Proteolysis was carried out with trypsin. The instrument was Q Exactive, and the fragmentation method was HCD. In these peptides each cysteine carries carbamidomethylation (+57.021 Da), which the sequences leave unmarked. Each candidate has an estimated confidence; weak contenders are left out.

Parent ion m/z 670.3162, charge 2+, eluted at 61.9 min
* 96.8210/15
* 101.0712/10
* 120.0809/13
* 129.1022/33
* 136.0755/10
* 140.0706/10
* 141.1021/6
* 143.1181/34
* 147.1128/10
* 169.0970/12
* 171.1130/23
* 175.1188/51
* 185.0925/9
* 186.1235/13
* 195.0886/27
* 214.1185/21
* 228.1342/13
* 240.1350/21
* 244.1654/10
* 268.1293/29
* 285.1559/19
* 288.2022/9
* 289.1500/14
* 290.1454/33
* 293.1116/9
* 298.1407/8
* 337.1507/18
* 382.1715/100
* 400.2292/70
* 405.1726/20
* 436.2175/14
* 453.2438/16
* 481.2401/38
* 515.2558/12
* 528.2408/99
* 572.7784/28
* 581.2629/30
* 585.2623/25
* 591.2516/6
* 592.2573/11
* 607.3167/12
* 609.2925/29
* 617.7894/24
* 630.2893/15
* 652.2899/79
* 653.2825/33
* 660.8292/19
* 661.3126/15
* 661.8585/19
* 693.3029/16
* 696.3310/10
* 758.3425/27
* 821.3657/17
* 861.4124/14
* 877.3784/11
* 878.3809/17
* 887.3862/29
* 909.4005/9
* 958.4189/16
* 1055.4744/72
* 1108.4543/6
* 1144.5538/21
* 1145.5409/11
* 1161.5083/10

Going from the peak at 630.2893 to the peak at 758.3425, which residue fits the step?
The observed gap, 128.0532, agrees with the residue mass of glutamine (Q), 128.0586.

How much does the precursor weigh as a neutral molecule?
First m/z − 1.00728, then × 2: 1338.618 Da.

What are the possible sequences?
GLNPAEQDDPQR
Probability: 99%

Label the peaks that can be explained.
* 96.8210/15 [?]
* 101.0712/10 [immonium Q]
* 120.0809/13 [?]
* 129.1022/33 [?]
* 136.0755/10 [?]
* 140.0706/10 [?]
* 141.1021/6 [?]
* 143.1181/34 [a2]
* 147.1128/10 [?]
* 169.0970/12 [?]
* 171.1130/23 [b2]
* 175.1188/51 [y1]
* 185.0925/9 [?]
* 186.1235/13 [?]
* 195.0886/27 [?]
* 214.1185/21 [?]
* 228.1342/13 [?]
* 240.1350/21 [?]
* 244.1654/10 [?]
* 268.1293/29 [b3-NH3]
* 285.1559/19 [b3]
* 288.2022/9 [?]
* 289.1500/14 [?]
* 290.1454/33 [?]
* 293.1116/9 [?]
* 298.1407/8 [int(PAE)]
* 337.1507/18 [?]
* 382.1715/100 [?]
* 400.2292/70 [y3]
* 405.1726/20 [?]
* 436.2175/14 [b5-NH3]
* 453.2438/16 [b5]
* 481.2401/38 [?]
* 515.2558/12 [y4]
* 528.2408/99 [y9^2]
* 572.7784/28 [?]
* 581.2629/30 [?]
* 585.2623/25 [y10^2]
* 591.2516/6 [?]
* 592.2573/11 [?]
* 607.3167/12 [?]
* 609.2925/29 [?]
* 617.7894/24 [?]
* 630.2893/15 [y5]
* 652.2899/79 [?]
* 653.2825/33 [?]
* 660.8292/19 [?]
* 661.3126/15 [prec-H2O^2]
* 661.8585/19 [?]
* 693.3029/16 [?]
* 696.3310/10 [?]
* 758.3425/27 [y6]
* 821.3657/17 [?]
* 861.4124/14 [?]
* 877.3784/11 [?]
* 878.3809/17 [?]
* 887.3862/29 [y7]
* 909.4005/9 [?]
* 958.4189/16 [y8]
* 1055.4744/72 [y9]
* 1108.4543/6 [?]
* 1144.5538/21 [?]
* 1145.5409/11 [?]
* 1161.5083/10 [?]

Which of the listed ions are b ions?
b2, b3 and b5.

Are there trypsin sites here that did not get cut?
No, none.

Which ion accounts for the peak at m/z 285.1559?
At m/z 285.1559 the ion is b3, which denotes the first 3 residues (GLN), charge 1+.

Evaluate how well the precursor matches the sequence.
The computed m/z is 670.3155; the error is therefore +1.1 ppm.